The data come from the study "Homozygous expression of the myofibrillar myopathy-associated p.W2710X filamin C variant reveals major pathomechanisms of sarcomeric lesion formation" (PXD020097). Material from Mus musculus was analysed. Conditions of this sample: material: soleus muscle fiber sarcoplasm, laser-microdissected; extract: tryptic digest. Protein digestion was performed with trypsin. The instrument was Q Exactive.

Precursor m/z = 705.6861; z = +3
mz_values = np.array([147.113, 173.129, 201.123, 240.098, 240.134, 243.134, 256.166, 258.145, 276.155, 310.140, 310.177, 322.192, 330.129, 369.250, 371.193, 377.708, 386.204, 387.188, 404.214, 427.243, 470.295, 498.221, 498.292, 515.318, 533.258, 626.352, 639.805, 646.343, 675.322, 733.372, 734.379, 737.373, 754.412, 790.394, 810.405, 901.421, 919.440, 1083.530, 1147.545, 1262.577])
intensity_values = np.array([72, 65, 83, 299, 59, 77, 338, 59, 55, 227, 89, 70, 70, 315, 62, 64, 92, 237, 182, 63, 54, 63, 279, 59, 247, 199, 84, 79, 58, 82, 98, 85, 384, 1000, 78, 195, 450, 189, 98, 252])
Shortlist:
* (+27.99)-VKLEQQVDDLEGSLEQEK, 80%
* VK(+27.99)LEQQVDDLEGSLEQEK, 5%
Measured neutral mass: 2114.036 Da
Annotation (best match):
y7+: 790.394
y8+: 919.440
b6+: 754.412
b2+: 256.166
b3+: 369.250
b4+: 498.292
y11+: 1262.577
y4+: 533.258
y3-NH3+: 387.188
b5+: 626.352
y8-H2O+: 901.421
b9+: 1083.530
y3+: 404.214
y10+: 1147.545
y3-H2O+: 386.204
int. SL: 201.123
y6+: 733.372
y5+: 646.343
int. LE: 243.134
y1+: 147.113
int. VDD: 330.129
int. SL-CO: 173.129
b6++: 377.708
b7++: 427.243
int. LEQ: 371.193
y2-H2O+: 258.145
y2+: 276.155
a4+: 470.295